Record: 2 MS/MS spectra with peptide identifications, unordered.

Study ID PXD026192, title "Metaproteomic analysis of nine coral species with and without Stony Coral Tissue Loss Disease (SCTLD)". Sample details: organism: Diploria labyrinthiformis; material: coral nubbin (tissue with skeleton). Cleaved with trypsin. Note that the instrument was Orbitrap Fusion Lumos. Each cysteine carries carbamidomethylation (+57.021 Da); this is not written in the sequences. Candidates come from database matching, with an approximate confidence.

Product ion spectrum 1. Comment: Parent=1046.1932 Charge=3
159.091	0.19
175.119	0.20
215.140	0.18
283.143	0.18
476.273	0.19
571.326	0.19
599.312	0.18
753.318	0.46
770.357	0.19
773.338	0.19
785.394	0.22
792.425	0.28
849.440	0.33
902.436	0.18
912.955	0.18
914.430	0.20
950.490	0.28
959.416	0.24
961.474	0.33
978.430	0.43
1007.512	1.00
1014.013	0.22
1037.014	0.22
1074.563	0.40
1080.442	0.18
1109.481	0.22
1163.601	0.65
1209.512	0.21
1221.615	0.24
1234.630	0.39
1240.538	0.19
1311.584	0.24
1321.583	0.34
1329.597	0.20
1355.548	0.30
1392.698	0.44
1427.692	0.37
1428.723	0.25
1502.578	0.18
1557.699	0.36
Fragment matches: y1 = 175.12, y8 = 792.43, y9 = 849.44, y10 = 950.49, y11 = 1007.51, y13 = 1163.60, y14 = 1234.63, b6 = 599.31, b7 = 785.39, b8 = 914.43, b13 = 1329.60, b15 = 1557.70, b12-H2O = 1240.54, b13-H2O = 1311.58, TI internal = 215.14, immonium W = 159.09
Sequence: TTGPEIWEATDGAIDVFVAGVGTGGTITGTSR
Est. probability: 0.90
Precursor mass error: +6.9 ppm; Share of listed intensity explained: 45%; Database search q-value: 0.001

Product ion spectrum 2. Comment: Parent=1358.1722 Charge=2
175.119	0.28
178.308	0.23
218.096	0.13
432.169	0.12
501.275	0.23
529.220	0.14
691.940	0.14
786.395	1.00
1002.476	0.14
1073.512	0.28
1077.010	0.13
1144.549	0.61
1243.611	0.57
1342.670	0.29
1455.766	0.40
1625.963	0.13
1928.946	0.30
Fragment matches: y1 = 175.12, y4 = 501.28, y7 = 786.40, y9 = 1002.48, y10 = 1073.51, y11 = 1144.55, y12 = 1243.61, y13 = 1342.67, y14 = 1455.77, y19 = 1928.95, a2 = 218.10
Sequence: NMITGAAQMDGGILVVAATDGPMPQTR
Est. probability: 0.90
Precursor mass error: +4.0 ppm; Share of listed intensity explained: 83%; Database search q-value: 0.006